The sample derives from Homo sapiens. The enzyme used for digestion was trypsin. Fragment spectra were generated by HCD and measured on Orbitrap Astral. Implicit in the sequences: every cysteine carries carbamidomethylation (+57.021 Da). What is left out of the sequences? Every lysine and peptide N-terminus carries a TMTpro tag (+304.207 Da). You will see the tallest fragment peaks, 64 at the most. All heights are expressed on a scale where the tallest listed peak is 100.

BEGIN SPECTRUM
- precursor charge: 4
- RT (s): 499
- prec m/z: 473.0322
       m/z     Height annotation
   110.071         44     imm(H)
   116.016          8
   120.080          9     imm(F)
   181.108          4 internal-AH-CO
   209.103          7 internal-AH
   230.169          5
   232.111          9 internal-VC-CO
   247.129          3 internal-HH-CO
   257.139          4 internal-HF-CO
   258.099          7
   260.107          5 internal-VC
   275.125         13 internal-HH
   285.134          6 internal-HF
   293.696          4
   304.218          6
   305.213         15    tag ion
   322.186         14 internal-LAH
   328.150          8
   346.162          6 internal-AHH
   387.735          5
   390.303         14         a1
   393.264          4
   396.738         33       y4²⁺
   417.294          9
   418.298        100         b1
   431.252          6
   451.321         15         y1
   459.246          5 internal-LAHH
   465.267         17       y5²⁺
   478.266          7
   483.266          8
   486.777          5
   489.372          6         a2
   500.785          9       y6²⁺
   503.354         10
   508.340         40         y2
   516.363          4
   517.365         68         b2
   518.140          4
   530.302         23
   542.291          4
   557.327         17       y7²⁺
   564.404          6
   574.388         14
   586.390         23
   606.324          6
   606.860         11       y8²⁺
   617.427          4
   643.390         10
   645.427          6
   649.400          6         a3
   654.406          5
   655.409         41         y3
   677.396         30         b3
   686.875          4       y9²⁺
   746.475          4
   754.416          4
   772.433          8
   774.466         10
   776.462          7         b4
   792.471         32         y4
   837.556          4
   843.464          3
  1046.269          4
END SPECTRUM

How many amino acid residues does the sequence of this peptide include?
Its length is 11 residues.

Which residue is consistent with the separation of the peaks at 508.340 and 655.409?
Gap: 147.069 | Match: phenylalanine (F) | Residue mass: 147.068

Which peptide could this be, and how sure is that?
LVCVLAHHFGK (very strong, 99%)

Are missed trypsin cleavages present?
It has none.

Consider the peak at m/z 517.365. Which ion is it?
Ion b2 is the peak at m/z 517.365: the first 2 residues (LV), charge 1+.

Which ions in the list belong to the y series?
y1, y2, y3, y4, y5, y6, y7, y8 and y9.